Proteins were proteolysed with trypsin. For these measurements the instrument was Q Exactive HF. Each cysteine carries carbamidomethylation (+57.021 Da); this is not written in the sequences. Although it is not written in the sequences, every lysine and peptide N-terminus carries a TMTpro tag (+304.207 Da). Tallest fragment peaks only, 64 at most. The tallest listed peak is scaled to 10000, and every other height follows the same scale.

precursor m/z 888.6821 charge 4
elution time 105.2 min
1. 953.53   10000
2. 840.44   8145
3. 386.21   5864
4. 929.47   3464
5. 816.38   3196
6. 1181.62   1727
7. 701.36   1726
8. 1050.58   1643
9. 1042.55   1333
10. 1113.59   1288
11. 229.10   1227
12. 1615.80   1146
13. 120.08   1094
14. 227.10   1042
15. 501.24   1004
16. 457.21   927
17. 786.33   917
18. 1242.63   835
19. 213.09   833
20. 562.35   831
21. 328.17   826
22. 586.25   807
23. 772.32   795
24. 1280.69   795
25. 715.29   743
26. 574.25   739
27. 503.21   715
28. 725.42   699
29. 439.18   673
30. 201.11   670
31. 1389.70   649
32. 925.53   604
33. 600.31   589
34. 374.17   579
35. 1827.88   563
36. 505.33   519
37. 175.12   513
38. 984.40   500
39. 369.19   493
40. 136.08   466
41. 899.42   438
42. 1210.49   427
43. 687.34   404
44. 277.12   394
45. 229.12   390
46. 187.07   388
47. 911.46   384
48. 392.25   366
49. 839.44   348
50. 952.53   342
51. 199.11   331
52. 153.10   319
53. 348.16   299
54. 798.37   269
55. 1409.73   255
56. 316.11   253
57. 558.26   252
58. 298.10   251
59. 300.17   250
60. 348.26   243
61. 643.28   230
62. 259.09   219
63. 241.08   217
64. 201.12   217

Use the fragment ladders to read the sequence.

Precursor m/z 888.6821, charge 4+, neutral mass 3550.699 Da.

Series: y; read from: C-terminus; start: water plus a proton (19.018):
y1 175.12: +156.10 = R
y3 386.21: +211.09 = a gap (could be N + P, in either order)
y4 501.24: +115.03 = D
y5 600.31: +99.07 = V
y6 701.36: +101.05 = T
y7 816.38: +115.02 = D
y8 929.47: +113.09 = L/I
y9 1042.55: +113.08 = L/I
y10 1113.59: +71.04 = A
y11 1242.63: +129.04 = E
y12 1389.70: +147.07 = F
y14 1615.80: +226.10 = a gap (could be E + P, in either order)
y16 1827.88: +212.08 = a gap (could be D + P, in either order)
Interval from the last y ion to the full peptide (MH+): 1723.83 = an unresolved gap

The b ions, taken from the N-terminus, build up from a proton (1.007):
b1 392.25: +391.24 = S with the terminal +304.21
b2 505.33: +113.08 = L/I
b3 562.35: +57.02 = G
b4 725.42: +163.07 = Y
b5 840.44: +115.02 = D
b6 953.53: +113.09 = L/I
b7 1050.58: +97.05 = P
b8 1181.62: +131.04 = M
b9 1280.69: +99.07 = V
b10 1409.73: +129.04 = E

Given the precursor mass, the b ion at 1409.73 and the y ion at 1827.88 break bonds that are 315.10 apart: a gap (could be E + W, in either order)

Together the steps give SLGYDLPMVE[gap 315.10][gap 212.08][gap 226.10]FEALLDTVD[gap 211.09]R, with each open stretch written as its mass. L = Leu or Ile.

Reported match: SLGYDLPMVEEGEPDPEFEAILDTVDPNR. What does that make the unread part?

EGE accounts for the 315.10 gap (calc. 315.107).
PD accounts for the 212.08 gap (calc. 212.080).
PE accounts for the 226.10 gap (calc. 226.095).
PN accounts for the 211.09 gap (calc. 211.096).
Calculated mass 3550.699 Da; observed 3550.699 Da.

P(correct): 99%
Peaks accounted for:
- immonium F, 120.08
- immonium Y, 136.08
- y1, 175.12
- int. EG, 187.07
- int. EP-CO, 199.11
- int. PM-CO, 201.11
- int. TV, 201.12
- int. PD, 213.09
- int. EP, 227.10
- int. PM, 229.10
- int. DL, 229.12
- int. EE-H2O, 241.08
- int. EE, 259.09
- int. EF, 277.12
- int. EEG-H2O, 298.10
- int. EEG, 316.11
- int. PMV, 328.17
- int. FEA, 348.16
- y3-NH3, 369.19
- int. PEF, 374.17
- y3, 386.21
- b1, 392.25
- int. EPDP, 439.18
- int. DLPM, 457.21
- y4, 501.24
- int. PEFE, 503.21
- b2, 505.33
- b3, 562.35
- int. PEFEA, 574.25
- int. PMVEE, 586.25
- y5, 600.31
- int. PMVEEG, 643.28
- int. PEFEAI, 687.34
- y6, 701.36
- int. PDPEFE, 715.29
- b4, 725.42
- y7-H2O, 798.37
- y7, 816.38
- b5, 840.44
- y8-H2O, 911.46
- a6, 925.53
- y8, 929.47
- b6, 953.53
- y9, 1042.55
- b7, 1050.58
- y10, 1113.59
- b8, 1181.62
- y11, 1242.63
- b9, 1280.69
- y12, 1389.70
- b10, 1409.73
- y14, 1615.80
- y16, 1827.88